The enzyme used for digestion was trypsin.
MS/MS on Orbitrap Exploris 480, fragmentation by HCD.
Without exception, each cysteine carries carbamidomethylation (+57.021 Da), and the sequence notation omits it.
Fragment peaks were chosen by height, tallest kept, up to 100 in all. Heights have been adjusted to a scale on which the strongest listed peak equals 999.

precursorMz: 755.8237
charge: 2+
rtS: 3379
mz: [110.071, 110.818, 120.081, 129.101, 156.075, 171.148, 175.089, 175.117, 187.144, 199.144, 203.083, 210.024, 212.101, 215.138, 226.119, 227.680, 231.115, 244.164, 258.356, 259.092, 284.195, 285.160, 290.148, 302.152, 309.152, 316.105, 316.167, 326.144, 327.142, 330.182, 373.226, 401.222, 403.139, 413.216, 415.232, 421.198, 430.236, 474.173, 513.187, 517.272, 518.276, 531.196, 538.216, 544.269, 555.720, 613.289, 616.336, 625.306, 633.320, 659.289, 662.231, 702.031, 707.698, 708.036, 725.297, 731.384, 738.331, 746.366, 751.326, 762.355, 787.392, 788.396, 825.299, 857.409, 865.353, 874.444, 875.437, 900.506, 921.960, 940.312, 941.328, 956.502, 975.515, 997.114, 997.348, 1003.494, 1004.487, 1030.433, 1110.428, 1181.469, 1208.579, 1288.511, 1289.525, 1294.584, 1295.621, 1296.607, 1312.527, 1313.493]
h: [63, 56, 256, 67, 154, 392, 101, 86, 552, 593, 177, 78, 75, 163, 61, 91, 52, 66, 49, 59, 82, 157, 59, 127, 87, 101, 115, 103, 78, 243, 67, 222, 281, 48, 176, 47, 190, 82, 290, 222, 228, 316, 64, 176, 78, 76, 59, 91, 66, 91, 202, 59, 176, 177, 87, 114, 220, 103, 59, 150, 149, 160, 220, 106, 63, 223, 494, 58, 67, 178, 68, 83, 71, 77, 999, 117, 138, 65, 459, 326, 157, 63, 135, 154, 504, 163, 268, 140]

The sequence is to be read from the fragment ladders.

The precursor ion at m/z 755.8237 carries charge 2+, so its neutral mass is 1509.633 Da.

We read the y series from the C-terminus, starting from water plus a proton (19.018):
y1 156.075: +137.057 = H
y2 316.105: +160.030 = C(+57.02)
y3 403.139: +87.034 = S
y4 474.173: +71.034 = A
y5 531.196: +57.023 = G
y6 662.231: +131.035 = M
y7 825.299: +163.068 = Y
y8 940.312: +115.013 = D
y9 997.348: +57.036 = G
y10 1110.428: +113.080 = L/I
y11 1181.469: +71.041 = A
y12 1312.527: +131.058 = M
Step from the final y ion to the whole peptide (MH+): 198.11 = a gap that could be P + T

b ladder, starting at 1.007 for a proton, read from the N-terminus:
b2 199.144: +198.137 = tentatively V + V
b3 330.182: +131.038 = M
b4 401.222: +71.040 = A

Result: <gap 198.137>MALGDYMGASCH, incomplete where a mass is shown. L = Leu or Ile.

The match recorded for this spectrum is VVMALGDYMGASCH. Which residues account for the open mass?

Gap 198.137 -> VV (198.137)
Calculated mass 1509.641 Da; observed 1509.633 Da.

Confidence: firm
Peak identities: 156.075 y1 | 316.105 y2 | 403.139 y3 | 474.173 y4 | 531.196 y5 | 662.231 y6 | 825.299 y7 | 940.312 y8 | 997.348 y9 | 1110.428 y10 | 555.720 y10²⁺ | 1181.469 y11 | 1312.527 y12 | 199.144 b2 | 330.182 b3 | 401.222 b4 | 513.187 y5-H2O | 171.148 a2 | 373.226 a4 | 302.152 int(VMA) | 316.167 int(MAL) | 110.071 imm H